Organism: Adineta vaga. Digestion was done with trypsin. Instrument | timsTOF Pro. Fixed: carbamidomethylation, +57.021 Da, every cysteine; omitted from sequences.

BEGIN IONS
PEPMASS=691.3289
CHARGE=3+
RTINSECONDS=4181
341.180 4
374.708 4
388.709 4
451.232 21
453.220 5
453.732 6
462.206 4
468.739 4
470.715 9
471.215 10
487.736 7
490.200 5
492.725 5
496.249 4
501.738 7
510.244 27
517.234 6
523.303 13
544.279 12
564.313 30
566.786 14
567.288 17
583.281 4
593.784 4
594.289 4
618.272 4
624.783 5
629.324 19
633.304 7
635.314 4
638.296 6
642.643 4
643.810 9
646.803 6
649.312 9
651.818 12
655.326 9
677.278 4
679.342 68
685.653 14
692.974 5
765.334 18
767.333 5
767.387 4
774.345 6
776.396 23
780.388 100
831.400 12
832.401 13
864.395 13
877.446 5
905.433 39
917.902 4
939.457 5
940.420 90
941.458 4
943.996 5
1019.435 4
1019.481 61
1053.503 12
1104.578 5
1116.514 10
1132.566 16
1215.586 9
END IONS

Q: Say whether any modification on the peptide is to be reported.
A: No, there is none to report.

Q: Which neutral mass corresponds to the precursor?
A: Take the m/z, subtract 1.00728, multiply what remains by 3, and you get 2070.965 Da.

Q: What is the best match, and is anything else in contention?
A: ITREEFENLCTDLFER (99%)

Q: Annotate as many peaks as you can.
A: y6+ (780.388), y7+ (940.420), y5+ (679.342), b8+ (1019.481), b7+ (905.433), y4+ (564.313), b8++ (510.244), b6+ (776.396), y3+ (451.232), b5+ (629.324), b9++ 13C (567.288), b9+ (1132.566), b9++ (566.786), parent-NH3+++ (685.653), y8+ (1053.503), y7++ 13C (471.215), y7++ (470.715), b8-NH3++ (501.738), b10++ (646.803), b10-NH3++ (638.296), a7+ (877.446), b7++ (453.220), internal LCTD (490.200), y7-NH3++ (462.206)

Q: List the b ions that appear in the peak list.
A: b5, b6, b7, b8, b9 and b10.

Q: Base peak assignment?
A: The m/z 780.388 peak is y6+, meaning the last 6 residues (TDLFER), charge 1+.

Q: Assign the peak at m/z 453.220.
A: m/z 453.220: b7++, the first 7 residues (ITREEFE), charge 2+.